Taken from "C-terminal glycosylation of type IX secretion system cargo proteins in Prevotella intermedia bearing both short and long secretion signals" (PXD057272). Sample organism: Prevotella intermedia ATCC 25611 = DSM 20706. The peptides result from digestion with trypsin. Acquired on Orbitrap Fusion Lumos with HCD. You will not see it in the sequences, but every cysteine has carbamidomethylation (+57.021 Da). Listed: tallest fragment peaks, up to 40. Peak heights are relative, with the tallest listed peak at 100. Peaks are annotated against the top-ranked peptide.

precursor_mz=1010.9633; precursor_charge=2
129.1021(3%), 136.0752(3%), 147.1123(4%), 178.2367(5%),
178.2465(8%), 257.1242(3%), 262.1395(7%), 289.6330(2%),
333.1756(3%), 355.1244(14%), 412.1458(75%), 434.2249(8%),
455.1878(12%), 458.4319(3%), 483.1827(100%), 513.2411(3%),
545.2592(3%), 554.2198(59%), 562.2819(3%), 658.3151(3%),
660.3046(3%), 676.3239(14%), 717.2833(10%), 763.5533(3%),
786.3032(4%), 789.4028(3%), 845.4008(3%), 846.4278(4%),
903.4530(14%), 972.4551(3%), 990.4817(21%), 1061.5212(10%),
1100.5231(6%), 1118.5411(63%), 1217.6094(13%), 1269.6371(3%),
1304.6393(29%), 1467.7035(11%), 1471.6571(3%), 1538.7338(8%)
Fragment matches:
* 129.1021 = y1-H2O
* 136.0752 = imm. Y
* 147.1123 = y1
* 257.1242 = QGA internal
* 262.1395 = y2
* 333.1756 = y3
* 355.1244 = b3
* 412.1458 = b4
* 434.2249 = y4
* 455.1878 = a5
* 483.1827 = b5
* 545.2592 = y5-NH3
* 554.2198 = b6
* 562.2819 = y5
* 658.3151 = y6-H2O
* 676.3239 = y6
* 717.2833 = b7
* 786.3032 = b8-H2O
* 789.4028 = y7
* 846.4278 = y8
* 903.4530 = y9
* 990.4817 = y10
* 1061.5212 = y11
* 1100.5231 = y12-H2O
* 1118.5411 = y12
* 1217.6094 = y13
* 1304.6393 = y14
* 1467.7035 = y15
* 1538.7338 = y16
Call: [Glu->pyro-Glu]-EDQGAAYSVGASGGLNQTADK 0.75; alternatively something unlisted 0.25
Precursor neutral mass: 2019.912 Da